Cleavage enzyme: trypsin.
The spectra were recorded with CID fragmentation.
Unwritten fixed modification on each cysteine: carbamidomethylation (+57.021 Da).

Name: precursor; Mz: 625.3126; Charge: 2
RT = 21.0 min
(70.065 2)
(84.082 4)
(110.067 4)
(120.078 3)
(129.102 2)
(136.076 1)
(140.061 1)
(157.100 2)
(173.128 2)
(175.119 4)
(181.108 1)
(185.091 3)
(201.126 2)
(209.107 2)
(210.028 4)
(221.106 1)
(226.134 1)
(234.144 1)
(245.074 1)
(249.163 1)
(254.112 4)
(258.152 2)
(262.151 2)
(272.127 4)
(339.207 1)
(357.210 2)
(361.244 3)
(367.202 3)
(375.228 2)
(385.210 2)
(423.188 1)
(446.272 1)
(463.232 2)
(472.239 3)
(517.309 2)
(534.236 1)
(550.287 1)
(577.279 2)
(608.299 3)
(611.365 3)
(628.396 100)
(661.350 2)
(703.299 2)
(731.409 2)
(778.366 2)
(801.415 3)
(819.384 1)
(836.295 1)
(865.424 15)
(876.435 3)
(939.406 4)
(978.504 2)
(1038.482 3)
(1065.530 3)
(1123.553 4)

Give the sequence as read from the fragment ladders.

Given a precursor m/z of 625.3126 and a charge of 2+, the neutral mass equals 1248.611 Da.

Beginning at water plus a proton (19.018), read the y ions from the C-terminus:
y1 175.119: +156.101 = R
y2 262.151: +87.032 = S
y3 375.228: +113.077 = L/I
y4 446.272: +71.044 = A
y5 517.309: +71.037 = A
y? 865.424: +348.115 = an unassigned stretch
y? 978.504: +113.080 = L/I
y? 1065.530: +87.026 = S
MH+ exceeds the last y ion by 184.09, corresponding to tentatively P + S, order unknown

Start at 1.007 (a proton) and follow the b series from the N-terminus:
b2 185.091: +184.084 = tentatively P + S, order unknown
b3 272.127: +87.036 = S
b4 385.210: +113.083 = L/I
b5 472.239: +87.029 = S

b 472.239 plus y 517.309 differs from the neutral mass plus two protons by 261.08 = tentatively C(+57.02) + T, or M(+15.99) + N, order unknown

Reading, N- to C-terminus: <184.084>SLS<261.08>AALSR (unresolved stretches are given as masses). Leu and Ile weigh the same, so both are written L.

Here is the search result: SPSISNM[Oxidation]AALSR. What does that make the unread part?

184.084: SP, 184.085 by calculation
261.08: NM[Oxidation], 261.078 by calculation
Peptide mass: 1248.613 Da (calculated).

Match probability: 99%
Peak annotations: [(175.119, "y1"), (262.151, "y2"), (375.228, "y3"), (446.272, "y4"), (517.309, "y5"), (865.424, "y8"), (978.504, "y9"), (1065.530, "y10"), (185.091, "b2"), (272.127, "b3"), (385.210, "b4"), (472.239, "b5"), (254.112, "b3-18"), (367.202, "b4-18"), (157.100, "a2"), (70.065, "Imm-P")]